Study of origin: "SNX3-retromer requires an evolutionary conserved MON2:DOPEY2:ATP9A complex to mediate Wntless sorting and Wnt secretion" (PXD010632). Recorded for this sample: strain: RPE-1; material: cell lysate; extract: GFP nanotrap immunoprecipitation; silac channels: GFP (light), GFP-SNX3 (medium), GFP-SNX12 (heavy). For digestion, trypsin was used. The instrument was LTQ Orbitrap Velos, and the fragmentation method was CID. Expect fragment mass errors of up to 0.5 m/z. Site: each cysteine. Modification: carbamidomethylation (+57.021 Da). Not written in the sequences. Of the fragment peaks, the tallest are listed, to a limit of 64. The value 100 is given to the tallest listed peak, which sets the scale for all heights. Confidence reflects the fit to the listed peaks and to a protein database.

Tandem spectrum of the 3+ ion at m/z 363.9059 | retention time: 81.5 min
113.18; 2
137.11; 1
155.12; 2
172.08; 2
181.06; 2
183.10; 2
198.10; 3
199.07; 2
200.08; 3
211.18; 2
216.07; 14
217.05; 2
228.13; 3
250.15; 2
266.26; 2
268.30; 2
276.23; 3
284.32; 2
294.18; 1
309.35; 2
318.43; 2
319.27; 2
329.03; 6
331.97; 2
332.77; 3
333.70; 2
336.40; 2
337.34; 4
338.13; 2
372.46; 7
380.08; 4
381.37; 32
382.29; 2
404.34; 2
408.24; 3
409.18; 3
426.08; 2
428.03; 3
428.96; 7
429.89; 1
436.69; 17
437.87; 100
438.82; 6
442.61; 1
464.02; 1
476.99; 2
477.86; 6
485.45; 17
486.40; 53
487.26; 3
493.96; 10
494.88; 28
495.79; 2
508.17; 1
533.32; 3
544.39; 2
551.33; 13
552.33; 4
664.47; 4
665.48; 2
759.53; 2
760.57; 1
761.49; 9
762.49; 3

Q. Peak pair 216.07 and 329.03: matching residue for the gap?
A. Gap of 112.96 observed, consistent with residue mass 113.08 for leucine or isoleucine (L/I).

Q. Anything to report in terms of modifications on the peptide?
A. Yes, the peptide has a heavy SILAC label on K7 and a heavy SILAC label on K9.

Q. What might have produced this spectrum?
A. TNLPIFK[Label:13C(6)15N(2)]LK[Label:13C(6)15N(2)]
How sure: 0.99

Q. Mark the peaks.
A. 198.10 = b(2)-H2O, 216.07 = b(2), 276.23 = y(4)(2+), 329.03 = b(3), 332.77 = y(5)(2+), 381.37 = y(6)(2+), 404.34 = y(3), 408.24 = b(4)-H2O, 409.18 = b(4)-NH3, 426.08 = b(4), 437.87 = y(7)(2+), 494.88 = y(8)(2+), 551.33 = y(4), 552.33 = y(4) isotope, 664.47 = y(5), 665.48 = y(5) isotope, 761.49 = y(6), 762.49 = y(6) isotope

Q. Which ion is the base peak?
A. m/z 437.87 is assigned as y(7)(2+), that is, the last 7 residues (LPIFKLK), charge 2+.

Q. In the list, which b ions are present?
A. b2, b3 and b4.